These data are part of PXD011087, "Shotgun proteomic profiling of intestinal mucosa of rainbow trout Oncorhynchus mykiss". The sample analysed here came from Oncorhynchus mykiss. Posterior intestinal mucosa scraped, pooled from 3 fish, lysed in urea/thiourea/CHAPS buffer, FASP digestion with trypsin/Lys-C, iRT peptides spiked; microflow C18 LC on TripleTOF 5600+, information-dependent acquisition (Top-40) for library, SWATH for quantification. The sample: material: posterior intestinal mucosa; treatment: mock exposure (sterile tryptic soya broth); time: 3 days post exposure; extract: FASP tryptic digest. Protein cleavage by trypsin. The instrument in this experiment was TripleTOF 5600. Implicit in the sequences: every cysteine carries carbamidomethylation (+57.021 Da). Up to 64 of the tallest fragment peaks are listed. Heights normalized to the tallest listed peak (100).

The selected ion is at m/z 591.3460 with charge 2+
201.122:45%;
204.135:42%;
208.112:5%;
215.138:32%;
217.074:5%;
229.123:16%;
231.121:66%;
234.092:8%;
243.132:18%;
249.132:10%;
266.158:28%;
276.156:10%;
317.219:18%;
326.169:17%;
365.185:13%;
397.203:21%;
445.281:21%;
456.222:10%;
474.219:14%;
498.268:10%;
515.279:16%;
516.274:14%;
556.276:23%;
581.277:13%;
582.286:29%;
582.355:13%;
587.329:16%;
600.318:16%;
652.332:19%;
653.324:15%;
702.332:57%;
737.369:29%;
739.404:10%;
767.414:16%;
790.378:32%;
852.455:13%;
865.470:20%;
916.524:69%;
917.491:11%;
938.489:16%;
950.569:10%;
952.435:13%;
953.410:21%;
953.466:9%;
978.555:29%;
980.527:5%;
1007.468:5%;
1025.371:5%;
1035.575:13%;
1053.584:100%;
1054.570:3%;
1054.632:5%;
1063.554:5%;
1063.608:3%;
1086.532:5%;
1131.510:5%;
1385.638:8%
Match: KHGGIIMGAIGK
Confidence in the match: confident
Next best: nothing close
Formula: C52H92N16O13S | Precursor error: +2.0 ppm | Matched intensity: 32% | Cleavages seen: 6 of 11 | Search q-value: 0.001 | Observed mass: 1180.677 Da | Stretches of unproven order: G3-M7, G8-A9
Fragment matches: 204.14 -> y2, 249.13 -> b2-NH3, 266.16 -> b2, 317.22 -> y3, 445.28 -> y5, 865.47 -> b9, 916.52 -> y10, 978.56 -> b10, 1035.58 -> b11, 1053.58 -> y11